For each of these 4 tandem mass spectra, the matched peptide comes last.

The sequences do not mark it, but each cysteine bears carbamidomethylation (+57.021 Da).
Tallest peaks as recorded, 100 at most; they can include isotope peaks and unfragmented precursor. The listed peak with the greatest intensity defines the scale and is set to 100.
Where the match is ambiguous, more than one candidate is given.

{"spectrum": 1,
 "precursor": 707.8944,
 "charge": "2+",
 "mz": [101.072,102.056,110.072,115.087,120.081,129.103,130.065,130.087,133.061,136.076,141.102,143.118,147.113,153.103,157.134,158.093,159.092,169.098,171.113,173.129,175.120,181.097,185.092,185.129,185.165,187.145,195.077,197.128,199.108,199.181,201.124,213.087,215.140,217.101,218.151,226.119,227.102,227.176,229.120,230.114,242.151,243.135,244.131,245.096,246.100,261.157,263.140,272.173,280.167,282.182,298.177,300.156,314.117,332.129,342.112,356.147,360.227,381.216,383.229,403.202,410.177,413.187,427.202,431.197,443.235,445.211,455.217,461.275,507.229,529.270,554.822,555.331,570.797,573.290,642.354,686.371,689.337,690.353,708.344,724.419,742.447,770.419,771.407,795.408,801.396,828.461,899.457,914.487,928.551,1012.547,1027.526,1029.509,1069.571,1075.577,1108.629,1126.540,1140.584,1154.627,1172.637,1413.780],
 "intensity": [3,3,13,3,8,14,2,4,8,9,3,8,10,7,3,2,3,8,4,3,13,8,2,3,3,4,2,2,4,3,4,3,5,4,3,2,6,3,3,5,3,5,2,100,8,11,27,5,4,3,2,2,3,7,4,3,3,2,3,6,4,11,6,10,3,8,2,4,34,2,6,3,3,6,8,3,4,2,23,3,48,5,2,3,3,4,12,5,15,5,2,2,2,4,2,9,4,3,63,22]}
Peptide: AGIPM[Oxidation]SVPALTVNK as its M+1 isotope (99%)
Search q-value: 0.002
Peak assignments: y1 = 147.113, y2 = 261.157, y3 = 360.227, y4 = 461.275, y7 = 742.447, y9 = 928.551, y10 = 1075.577, y11 = 1172.637, b3 = 242.151, y1-H2O = 129.103, y1-NH3 = 130.087, y2-NH3 = 244.131, y11-H2O = 1154.627, a2 = 101.072, precursor = 1413.780, PAL internal = 282.182, PM[Oxidation]S-H2O internal = 314.117, PM[Oxidation]S internal = 332.129, PALT internal = 383.229, PM[Oxidation]SV internal = 431.197, IPM[Oxidation]S internal = 445.211

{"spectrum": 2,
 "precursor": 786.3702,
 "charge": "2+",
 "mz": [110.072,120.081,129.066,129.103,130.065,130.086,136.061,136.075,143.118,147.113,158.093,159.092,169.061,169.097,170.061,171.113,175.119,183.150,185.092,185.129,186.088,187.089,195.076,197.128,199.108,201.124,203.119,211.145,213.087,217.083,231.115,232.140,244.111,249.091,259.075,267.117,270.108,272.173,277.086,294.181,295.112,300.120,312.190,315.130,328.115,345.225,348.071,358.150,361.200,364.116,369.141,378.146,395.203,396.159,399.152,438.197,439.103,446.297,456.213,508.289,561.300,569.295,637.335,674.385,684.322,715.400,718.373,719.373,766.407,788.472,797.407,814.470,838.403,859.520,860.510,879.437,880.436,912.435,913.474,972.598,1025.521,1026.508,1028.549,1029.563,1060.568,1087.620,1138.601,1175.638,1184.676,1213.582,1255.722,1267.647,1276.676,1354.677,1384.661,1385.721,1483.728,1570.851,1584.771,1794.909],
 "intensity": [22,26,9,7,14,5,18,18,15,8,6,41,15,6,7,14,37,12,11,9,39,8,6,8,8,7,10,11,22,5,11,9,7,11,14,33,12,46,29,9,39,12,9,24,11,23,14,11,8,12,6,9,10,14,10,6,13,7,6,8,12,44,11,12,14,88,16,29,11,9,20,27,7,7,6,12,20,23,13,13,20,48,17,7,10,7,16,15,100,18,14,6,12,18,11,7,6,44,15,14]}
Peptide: WGNWFNQELYGR as its M+2 isotope (90%)
Peak assignments: y1 = 175.119, y2 = 232.140, y3 = 395.203, y4 = 508.289, y5 = 637.335, y7 = 879.437, y8 = 1026.508, b2 = 244.111, b3 = 358.150, y1-NH3 = 158.093, immonium F = 120.081, immonium Y = 136.075, immonium W = 159.092, y7 iso1 = 880.436

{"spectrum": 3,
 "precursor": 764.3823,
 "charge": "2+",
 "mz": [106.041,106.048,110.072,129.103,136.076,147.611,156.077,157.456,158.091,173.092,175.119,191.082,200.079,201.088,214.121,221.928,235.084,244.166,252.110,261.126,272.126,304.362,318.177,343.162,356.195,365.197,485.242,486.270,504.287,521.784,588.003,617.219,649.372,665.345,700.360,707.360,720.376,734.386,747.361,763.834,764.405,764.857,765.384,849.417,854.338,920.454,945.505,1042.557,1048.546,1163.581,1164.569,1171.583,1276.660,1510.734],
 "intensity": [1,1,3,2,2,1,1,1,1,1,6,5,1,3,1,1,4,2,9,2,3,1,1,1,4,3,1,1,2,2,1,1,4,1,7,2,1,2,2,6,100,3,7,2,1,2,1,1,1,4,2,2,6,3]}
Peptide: NHLDKADTFPVDR (99%)
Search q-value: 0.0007 | Cleavage: one end was not made by the enzyme
Peak assignments: y1 = 175.119, y4 = 486.270, y6 = 734.386, y7 = 849.417, y8 = 920.454, y9 = 1048.546, y10 = 1163.581, y11 = 1276.660, y12^2+ = 707.360, b2 = 252.110, b3 = 365.197, y1-NH3 = 158.091, b2-NH3 = 235.084, immonium H = 110.072

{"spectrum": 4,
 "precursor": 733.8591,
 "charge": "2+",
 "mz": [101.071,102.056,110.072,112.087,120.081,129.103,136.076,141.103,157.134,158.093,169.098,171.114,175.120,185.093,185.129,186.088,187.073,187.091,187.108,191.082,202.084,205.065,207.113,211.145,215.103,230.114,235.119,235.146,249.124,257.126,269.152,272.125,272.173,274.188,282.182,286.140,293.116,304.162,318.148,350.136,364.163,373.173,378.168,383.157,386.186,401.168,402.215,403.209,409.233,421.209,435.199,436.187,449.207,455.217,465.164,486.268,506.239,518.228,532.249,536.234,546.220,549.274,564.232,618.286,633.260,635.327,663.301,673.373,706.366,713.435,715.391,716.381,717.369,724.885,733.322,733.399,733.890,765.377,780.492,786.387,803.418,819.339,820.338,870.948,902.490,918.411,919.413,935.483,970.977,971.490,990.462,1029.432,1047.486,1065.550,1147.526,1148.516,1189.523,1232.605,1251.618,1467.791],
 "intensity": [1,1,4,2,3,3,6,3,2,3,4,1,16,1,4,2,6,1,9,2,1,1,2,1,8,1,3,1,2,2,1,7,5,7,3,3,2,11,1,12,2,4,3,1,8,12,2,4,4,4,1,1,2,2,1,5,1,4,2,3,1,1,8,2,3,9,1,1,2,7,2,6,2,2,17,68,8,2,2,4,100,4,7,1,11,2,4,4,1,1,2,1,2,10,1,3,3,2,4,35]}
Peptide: DVGEYVPAPEHPR as its M+1 isotope (99%)
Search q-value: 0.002
Peak assignments: y1 = 175.120, y2 = 272.173, y3 = 409.233, y5 = 635.327, y6 = 706.366, y7 = 803.418, y7^2+ = 402.215, y8 = 902.490, y9 = 1065.550, y11 = 1251.618, b2 = 215.103, b3 = 272.125, b4 = 401.168, b5 = 564.232, b6 = 663.301, y1-NH3 = 158.093, y7-NH3 = 786.387, b4-H2O = 383.157, b5-H2O = 546.220, a2 = 187.108, a4 = 373.173, a5 = 536.234, PA-CO internal = 141.103, PA internal = 169.098, GE internal = 187.073, HP internal = 235.119, VGE internal = 286.140, EY internal = 293.116, GEY internal = 350.136, PEH internal = 364.163, APEH internal = 435.199, VGEY internal = 449.207, PAPEH internal = 532.249, immonium E = 102.056, immonium H = 110.072, immonium R-NH3 = 112.087, immonium Y = 136.076

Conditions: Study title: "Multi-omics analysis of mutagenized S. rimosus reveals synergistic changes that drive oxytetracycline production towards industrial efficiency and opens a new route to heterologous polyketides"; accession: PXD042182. This sample is of Streptomyces rimosus subsp. rimosus origin. Multi-omics comparison of wild-type Streptomyces rimosus with a classical-mutagenesis oxytetracycline hyperproducer, and a derivative in which the oxytetracycline cluster was deleted, grown in mannitol minimal medium. Label-free proteomes were taken during the oxytetracycline production phase (24 h) in biological triplicates. The runs here are MaxQuant peak-list partitions that each contain spectra from all samples. Protease for the digest: trypsin. MS used: Q Exactive HF. Fragment peaks have been charge-reduced to 1+ wherever their charge could be determined.